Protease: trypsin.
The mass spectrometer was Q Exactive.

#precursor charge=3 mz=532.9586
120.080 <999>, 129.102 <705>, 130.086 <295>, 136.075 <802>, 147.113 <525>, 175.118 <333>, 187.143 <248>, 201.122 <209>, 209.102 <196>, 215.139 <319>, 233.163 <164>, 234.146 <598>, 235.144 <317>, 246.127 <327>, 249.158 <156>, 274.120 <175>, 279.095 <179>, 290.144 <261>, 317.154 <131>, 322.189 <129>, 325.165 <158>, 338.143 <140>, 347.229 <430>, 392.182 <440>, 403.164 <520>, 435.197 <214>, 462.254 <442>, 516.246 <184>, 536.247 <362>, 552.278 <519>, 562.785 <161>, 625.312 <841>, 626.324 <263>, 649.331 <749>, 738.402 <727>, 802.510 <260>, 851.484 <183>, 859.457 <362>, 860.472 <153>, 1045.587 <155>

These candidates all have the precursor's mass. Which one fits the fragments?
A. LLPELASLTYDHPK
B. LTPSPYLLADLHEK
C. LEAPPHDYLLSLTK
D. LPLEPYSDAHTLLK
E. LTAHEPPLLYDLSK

LTAHEPPLLYDLSK (E).

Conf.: 99%
Fragment annotation: {"y1-H2O": 129.102, "y1-NH3": 130.086, "immonium Y": 136.075, "y1": 147.113, "a2": 187.143, "internal LS": 201.122, "internal AH": 209.102, "b2": 215.139, "y2": 234.146, "internal YD": 279.095, "b6(2+)": 325.165, "internal AHE": 338.143, "y3": 347.229, "internal LYD": 392.182, "internal AHEP": 435.197, "y4": 462.254, "b5": 552.278, "y5": 625.312, "b6": 649.331, "y6": 738.402, "y7": 851.484, "b8": 859.457, "y9": 1045.587}